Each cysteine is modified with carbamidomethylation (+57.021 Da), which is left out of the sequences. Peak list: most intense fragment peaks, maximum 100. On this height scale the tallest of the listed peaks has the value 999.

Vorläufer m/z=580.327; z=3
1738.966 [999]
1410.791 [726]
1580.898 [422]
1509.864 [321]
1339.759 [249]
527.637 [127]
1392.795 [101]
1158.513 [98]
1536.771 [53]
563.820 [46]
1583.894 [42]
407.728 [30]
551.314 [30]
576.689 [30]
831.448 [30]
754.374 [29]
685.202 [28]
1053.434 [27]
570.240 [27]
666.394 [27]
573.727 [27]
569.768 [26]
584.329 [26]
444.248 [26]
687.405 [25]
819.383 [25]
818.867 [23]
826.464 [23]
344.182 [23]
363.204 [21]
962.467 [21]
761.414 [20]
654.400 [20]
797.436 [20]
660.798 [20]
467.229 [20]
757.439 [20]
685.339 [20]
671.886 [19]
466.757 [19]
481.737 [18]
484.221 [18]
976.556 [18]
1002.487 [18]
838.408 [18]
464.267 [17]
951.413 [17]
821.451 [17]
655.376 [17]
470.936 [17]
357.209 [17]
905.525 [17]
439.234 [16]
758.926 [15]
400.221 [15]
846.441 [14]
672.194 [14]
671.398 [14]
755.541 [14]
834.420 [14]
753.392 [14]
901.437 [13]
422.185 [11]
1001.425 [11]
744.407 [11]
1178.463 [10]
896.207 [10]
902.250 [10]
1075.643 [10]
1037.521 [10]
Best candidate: no confident match

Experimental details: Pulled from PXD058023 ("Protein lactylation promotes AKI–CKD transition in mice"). Sample from Mus musculus. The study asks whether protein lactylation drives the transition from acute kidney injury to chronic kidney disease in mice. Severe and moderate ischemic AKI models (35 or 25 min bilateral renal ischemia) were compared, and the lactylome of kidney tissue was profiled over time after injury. Experimental condition: material: kidney. Digestion enzyme: trypsin. Acquisition instrument: timsTOF Pro. Fragments with a clear isotope pattern were recalculated as singly charged ions.